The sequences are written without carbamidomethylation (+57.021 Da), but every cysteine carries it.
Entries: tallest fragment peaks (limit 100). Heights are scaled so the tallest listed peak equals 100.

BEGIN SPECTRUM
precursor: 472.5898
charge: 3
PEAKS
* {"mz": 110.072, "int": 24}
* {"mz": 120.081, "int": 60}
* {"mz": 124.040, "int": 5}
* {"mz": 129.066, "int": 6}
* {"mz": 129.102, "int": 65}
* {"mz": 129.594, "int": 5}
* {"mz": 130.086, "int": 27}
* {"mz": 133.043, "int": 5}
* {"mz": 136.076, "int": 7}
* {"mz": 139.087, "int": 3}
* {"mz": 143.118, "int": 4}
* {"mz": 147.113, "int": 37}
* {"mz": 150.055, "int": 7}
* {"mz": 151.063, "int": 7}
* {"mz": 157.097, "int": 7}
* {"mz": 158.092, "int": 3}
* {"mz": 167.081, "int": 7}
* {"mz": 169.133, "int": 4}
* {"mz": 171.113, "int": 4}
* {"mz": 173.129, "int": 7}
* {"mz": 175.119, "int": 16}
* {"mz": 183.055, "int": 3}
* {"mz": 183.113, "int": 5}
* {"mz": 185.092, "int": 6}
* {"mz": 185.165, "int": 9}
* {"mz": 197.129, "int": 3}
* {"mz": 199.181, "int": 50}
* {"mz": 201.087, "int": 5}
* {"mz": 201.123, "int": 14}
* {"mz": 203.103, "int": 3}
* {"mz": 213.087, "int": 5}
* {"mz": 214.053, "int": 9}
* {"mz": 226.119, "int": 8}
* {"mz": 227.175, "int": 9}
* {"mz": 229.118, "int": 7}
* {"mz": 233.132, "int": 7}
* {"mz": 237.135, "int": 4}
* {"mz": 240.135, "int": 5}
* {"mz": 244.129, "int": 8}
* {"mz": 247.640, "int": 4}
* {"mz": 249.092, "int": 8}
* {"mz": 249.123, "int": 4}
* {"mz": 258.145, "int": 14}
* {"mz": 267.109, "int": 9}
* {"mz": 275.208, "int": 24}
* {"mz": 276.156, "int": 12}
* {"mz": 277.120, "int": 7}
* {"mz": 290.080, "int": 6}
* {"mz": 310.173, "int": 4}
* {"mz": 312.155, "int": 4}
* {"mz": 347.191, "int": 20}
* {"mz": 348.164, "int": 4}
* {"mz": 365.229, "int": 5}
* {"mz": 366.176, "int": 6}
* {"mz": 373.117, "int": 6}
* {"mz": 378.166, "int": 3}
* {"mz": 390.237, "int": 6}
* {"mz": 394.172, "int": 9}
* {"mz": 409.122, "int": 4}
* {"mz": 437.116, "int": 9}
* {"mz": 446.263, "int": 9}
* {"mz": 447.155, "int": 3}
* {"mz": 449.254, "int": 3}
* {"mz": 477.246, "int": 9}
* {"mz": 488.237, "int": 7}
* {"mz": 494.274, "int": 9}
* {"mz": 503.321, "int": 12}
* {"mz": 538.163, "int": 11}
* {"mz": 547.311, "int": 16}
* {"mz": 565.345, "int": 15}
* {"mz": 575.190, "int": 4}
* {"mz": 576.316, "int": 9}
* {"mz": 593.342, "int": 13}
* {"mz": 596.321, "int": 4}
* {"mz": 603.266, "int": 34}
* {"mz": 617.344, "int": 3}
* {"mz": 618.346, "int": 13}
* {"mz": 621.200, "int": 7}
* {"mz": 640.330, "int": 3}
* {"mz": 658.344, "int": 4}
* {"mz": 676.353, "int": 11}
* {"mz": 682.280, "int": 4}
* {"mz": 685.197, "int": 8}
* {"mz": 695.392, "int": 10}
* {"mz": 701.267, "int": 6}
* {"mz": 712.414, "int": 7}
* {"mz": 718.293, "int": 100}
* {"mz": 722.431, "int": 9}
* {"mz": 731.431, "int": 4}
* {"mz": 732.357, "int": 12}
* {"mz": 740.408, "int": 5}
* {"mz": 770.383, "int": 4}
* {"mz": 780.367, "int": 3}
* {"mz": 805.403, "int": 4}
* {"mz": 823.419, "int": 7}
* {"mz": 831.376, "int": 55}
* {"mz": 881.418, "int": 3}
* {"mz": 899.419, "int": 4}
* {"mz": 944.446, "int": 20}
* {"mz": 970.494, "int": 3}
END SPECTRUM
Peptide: KVHEVFETVAEK [near certain, 99%]
PTMs: none; Calculated mass: 1414.7456 Da; Precursor mass error: +1.4 ppm; Explained intensity: 36%; Backbone bonds with an ion: 9 of 11; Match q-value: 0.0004; Order taken from the database: K1-H3
Peak labels:
| m/z | ion |
|---|---|
| 110.072 | Imm-H |
| 120.081 | Imm-F |
| 129.102 | y1-H2O+ |
| 130.086 | y1-NH3+ |
| 147.113 | y1+ |
| 247.640 | b4++ |
| 258.145 | y2-H2O+ |
| 276.156 | y2+ |
| 347.191 | y3+ |
| 348.164 | int VHE-H2O |
| 365.229 | b3+ |
| 366.176 | int VHE |
| 378.166 | int FET |
| 446.263 | y4+ |
| 477.246 | b4-NH3+ |
| 494.274 | b4+ |
| 547.311 | y5+ |
| 565.345 | a5+ |
| 576.316 | b5-NH3+ |
| 593.342 | b5+ |
| 658.344 | y6-H2O+ |
| 676.353 | y6+ |
| 712.414 | a6+ |
| 740.408 | b6+ |
| 805.403 | y7-H2O+ |
| 823.419 | y7+ |
| 970.494 | b8+ |

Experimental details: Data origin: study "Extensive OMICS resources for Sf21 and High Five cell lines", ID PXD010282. Species in the dataset: Spodoptera frugiperda and Trichoplusia ni. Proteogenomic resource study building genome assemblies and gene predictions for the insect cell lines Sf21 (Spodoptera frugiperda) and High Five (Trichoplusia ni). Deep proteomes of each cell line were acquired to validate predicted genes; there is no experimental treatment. Sample details: strain: Sf21; material: cells; extract: tryptic peptides, high pH reversed-phase prefractionated; method: MaxQuant Andromeda peak list, HCD FTMS. Digestion was done with trypsin. These are deconvoluted peaks, so an ion of higher charge, the precursor included, can appear at its 1+ m/z.